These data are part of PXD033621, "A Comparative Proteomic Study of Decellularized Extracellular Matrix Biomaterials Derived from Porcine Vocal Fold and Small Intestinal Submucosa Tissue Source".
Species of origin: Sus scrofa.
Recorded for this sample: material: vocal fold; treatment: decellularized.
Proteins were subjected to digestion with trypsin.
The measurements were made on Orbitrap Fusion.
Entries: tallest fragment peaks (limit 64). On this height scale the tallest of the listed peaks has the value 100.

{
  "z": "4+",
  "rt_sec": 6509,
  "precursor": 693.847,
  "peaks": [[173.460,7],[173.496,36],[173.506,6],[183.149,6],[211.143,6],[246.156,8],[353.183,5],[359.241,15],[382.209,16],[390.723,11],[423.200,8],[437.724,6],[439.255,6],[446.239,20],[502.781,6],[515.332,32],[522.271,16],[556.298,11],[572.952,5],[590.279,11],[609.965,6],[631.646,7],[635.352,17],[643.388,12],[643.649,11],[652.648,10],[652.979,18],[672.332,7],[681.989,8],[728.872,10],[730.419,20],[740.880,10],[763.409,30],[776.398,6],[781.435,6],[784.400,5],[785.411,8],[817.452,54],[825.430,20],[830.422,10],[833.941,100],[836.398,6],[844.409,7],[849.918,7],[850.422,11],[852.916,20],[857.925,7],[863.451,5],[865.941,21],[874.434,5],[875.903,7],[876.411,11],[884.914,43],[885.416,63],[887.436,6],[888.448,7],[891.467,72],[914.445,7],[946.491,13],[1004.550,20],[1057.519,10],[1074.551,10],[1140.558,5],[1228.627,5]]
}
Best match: DAVHVLQQLPLLDAM[Oxidation]QESSQGVLAR, carrying a calcium ion in place of two protons (+37.947 Da) at an undetermined site
Match probability: 85%
Other contenders: DAVHVLQQLP[Oxidation]LLDAMQESSQGVLAR with a calcium ion in place of two protons (+37.947 Da) (unlocalised) (prob. 5%)
Positional isomers that this scan does not fully resolve.
Measured neutral mass: 2771.359 Da
Explained peaks under the best match:
| m/z | ion |
|---|---|
| 246.156 | y2 |
| 359.241 | y3 |
| 515.332 | y5 |
| 643.388 | y6 |
| 730.419 | y7 |
| 817.452 | y8 |
| 946.491 | y9 |
| 1074.551 | y10 |
| 836.398 | y15++ |
| 884.914 | y16++ |
| 423.200 | b4 |
| 522.271 | b5 |
| 635.352 | b6 |
| 763.409 | b7 |
| 382.209 | b7++ |
| 891.467 | b8 |
| 446.239 | b8++ |
| 1004.550 | b9 |
| 502.781 | b9++ |
| 740.880 | b13++ |
| 776.398 | b14++ |
| 849.918 | b15++ |
| 1057.519 | y10-NH3 |
| 1228.627 | y12-CH4SO |
| 852.916 | y16-CH4SO++ |
| 875.903 | y16-H2O++ |
| 876.411 | y16-NH3++ |
| 874.434 | b8-NH3 |
| 437.724 | b8-NH3++ |
| 183.149 | internal LP-CO |
| 211.143 | internal LP |
| 850.422 | b15++ M+1 |
| 885.416 | y16++ M+1 |